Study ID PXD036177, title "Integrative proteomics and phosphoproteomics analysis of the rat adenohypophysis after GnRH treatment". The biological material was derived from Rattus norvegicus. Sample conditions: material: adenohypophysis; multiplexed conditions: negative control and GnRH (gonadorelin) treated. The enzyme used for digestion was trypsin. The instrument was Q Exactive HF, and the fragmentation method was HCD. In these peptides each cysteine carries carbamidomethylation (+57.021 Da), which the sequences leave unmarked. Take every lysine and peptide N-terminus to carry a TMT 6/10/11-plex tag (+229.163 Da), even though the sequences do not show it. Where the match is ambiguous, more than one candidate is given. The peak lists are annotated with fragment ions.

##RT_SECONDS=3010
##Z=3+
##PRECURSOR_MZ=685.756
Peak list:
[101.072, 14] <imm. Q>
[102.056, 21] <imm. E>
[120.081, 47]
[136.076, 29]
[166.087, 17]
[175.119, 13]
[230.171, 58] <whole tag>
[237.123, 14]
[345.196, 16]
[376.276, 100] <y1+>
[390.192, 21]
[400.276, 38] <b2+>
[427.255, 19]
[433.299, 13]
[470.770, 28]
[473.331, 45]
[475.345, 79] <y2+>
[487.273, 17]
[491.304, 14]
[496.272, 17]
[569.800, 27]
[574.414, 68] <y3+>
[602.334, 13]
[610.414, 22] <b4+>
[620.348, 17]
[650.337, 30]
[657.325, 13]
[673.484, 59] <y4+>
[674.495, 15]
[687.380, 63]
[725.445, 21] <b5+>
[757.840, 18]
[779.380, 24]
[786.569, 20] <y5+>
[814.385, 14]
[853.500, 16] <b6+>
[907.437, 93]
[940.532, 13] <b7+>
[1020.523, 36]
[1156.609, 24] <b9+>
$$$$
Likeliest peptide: GIPLDQSSELLVVVK
ID confidence: 0.99
PTMs: only the fixed ones; Monoisotopic mass: 2054.2393 Da; Share of listed intensity explained: 45%; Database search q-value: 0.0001; From protein: Dysferlin (Dysf, A0A0G2K7B6); Residues: 57-71